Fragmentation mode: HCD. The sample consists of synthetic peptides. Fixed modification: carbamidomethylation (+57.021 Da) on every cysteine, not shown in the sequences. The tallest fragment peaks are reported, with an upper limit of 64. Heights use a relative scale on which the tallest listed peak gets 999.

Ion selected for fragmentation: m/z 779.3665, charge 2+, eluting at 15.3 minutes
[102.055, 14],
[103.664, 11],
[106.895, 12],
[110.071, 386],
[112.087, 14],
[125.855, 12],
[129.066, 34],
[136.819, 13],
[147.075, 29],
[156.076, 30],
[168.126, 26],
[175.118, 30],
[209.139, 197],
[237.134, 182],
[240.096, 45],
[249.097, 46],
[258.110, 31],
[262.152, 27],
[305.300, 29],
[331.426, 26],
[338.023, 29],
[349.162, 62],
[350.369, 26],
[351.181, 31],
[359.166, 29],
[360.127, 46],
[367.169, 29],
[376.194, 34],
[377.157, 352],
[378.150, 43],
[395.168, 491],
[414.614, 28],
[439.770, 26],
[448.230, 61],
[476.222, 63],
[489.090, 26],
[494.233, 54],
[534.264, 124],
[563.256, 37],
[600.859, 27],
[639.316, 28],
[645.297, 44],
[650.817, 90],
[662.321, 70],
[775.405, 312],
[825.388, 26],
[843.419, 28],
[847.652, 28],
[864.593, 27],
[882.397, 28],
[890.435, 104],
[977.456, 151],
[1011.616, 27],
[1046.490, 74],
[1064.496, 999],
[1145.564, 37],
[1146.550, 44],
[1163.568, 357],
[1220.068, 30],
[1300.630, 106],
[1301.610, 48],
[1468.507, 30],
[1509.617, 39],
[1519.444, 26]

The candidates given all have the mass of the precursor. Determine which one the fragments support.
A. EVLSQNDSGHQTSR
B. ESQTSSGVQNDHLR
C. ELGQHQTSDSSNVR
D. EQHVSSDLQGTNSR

It's D: EQHVSSDLQGTNSR. b and y ions matched in the spectrum: 2 for A, 1 for B, 1 for C and 15 for D.

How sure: confident
Peaks accounted for: {"y1+": 175.118, "y2+": 262.152, "y3+": 376.194, "y5+": 534.264, "y6+": 662.321, "y7+": 775.405, "y8+": 890.435, "y9+": 977.456, "y10+": 1064.496, "y11+": 1163.568, "y12+": 1300.630, "y12++": 650.817, "b2+": 258.110, "b3+": 395.168, "b4+": 494.233, "y3-NH3+": 359.166, "y6-NH3+": 645.297, "y10-H2O+": 1046.490, "y11-H2O+": 1145.564, "y11-NH3+": 1146.550, "b2-H2O+": 240.096, "b3-H2O+": 377.157, "b4-H2O+": 476.222, "b5-H2O+": 563.256, "a1+": 102.055, "a3+": 367.169, "int HV-CO": 209.139, "int HV": 237.134, "imm(H)": 110.071, "imm(R-NH3)": 112.087}